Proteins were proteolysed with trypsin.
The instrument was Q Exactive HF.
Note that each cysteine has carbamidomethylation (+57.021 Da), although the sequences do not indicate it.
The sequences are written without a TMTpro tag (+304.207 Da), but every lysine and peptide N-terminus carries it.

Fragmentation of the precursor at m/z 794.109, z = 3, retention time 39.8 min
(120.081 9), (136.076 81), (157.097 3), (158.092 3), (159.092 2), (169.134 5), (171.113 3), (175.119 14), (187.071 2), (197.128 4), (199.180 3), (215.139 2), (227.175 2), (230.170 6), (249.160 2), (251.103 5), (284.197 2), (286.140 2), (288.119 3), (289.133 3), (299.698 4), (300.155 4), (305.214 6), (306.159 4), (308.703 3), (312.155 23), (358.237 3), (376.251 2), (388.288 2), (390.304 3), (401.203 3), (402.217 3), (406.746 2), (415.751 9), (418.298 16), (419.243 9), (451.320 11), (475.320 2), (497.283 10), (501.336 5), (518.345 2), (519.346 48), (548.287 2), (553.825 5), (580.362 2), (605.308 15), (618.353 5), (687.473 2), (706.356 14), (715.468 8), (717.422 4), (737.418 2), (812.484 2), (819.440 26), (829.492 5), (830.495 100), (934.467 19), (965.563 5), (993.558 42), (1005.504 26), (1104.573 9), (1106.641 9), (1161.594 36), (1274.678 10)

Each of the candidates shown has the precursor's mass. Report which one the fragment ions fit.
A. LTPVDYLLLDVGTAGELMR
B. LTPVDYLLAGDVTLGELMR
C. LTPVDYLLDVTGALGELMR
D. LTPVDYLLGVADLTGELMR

D; LTPVDYLLGVADLTGELMR.

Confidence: confident, 99%
Peak identities: 175.119 [y1], 306.159 [y2], 419.243 [y3], 548.287 [y4], 605.308 [y5], 706.356 [y6], 819.440 [y7], 934.467 [y8], 1005.504 [y9], 1104.573 [y10], 1161.594 [y11], 1274.678 [y12], 418.298 [b1], 519.346 [b2], 715.468 [b4], 830.495 [b5], 993.558 [b6], 1106.641 [b7], 158.092 [y1-NH3], 289.133 [y2-NH3], 402.217 [y3-NH3], 501.336 [b2-H2O], 812.484 [b5-H2O], 390.304 [a1], 687.473 [a4], 965.563 [a6], 157.097 [int GV], 169.134 [int PV-CO], 171.113 [int LG], 187.071 [int AD], 197.128 [int PV], 199.180 [int LL-CO], 215.139 [int LT], 227.175 [int LL], 284.197 [int LLG], 286.140 [int VAD], 288.119 [int TGE], 300.155 [int ADL], 312.155 [int PVD], 401.203 [int ADLT], 136.076 [imm(Y)], 305.214 [intact tag]